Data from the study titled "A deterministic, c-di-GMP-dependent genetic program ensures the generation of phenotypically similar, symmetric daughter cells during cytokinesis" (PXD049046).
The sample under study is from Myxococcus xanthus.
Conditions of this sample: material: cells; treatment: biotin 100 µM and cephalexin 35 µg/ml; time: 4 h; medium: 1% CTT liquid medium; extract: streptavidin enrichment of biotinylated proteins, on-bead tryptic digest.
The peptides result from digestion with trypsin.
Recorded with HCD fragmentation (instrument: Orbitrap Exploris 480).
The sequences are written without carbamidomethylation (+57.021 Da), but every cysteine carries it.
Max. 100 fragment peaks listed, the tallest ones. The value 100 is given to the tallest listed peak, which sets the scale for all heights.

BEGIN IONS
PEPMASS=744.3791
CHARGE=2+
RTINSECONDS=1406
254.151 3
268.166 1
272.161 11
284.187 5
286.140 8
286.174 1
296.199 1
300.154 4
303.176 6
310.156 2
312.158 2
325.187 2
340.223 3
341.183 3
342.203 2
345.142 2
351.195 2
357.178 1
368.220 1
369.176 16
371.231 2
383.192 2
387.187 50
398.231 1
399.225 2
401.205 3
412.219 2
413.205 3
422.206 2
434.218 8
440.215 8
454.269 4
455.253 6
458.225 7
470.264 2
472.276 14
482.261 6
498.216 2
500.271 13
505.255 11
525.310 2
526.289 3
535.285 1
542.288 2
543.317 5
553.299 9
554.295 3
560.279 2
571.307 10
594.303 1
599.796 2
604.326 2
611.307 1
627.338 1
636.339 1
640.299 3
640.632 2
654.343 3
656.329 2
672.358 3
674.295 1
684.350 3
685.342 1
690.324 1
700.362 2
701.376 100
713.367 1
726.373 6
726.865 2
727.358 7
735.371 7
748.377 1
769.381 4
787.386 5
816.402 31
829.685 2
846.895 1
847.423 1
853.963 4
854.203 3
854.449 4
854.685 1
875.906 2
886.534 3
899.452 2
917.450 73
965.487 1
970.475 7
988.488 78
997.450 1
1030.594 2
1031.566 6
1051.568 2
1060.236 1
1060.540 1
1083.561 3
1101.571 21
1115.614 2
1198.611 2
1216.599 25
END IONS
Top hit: TGLDLATDPVAMQR [50%]; TGIDLATDPVAMQR [50%]
These differ only by I and L, which have the same mass.
Measured neutral mass: 1486.744 Da
Assignments, taking the likeliest candidate: 254.151 (b3-H2O) | 268.166 (internal PVA) | 272.161 (b3) | 286.140 (internal GLD) | 286.174 (internal LAT) | 300.154 (internal DLA) | 303.176 (y2) | 312.158 (internal DPV) | 342.203 (internal LDL) | 369.176 (b4-H2O) | 383.192 (internal DPVA) | 387.187 (b4) | 399.225 (internal GLDL) | 401.205 (internal DLAT) | 413.205 (internal TDPV) | 434.218 (y3) | 472.276 (a5) | 482.261 (b5-H2O) | 500.271 (b5) | 505.255 (y4) | 542.288 (y10-H2O^2+) | 543.317 (a6) | 553.299 (b6-H2O) | 571.307 (b6) | 599.796 (y11-H2O^2+) | 604.326 (y5) | 654.343 (b7-H2O) | 672.358 (b7) | 684.350 (y6-NH3) | 685.342 (y13-NH3^2+) | 701.376 (y6) | 735.371 (precursor-H2O^2+) | 787.386 (b8) | 816.402 (y7) | 917.450 (y8) | 965.487 (b10-H2O) | 970.475 (y9-H2O) | 988.488 (y9) | 1083.561 (y10-H2O) | 1101.571 (y10) | 1216.599 (y11)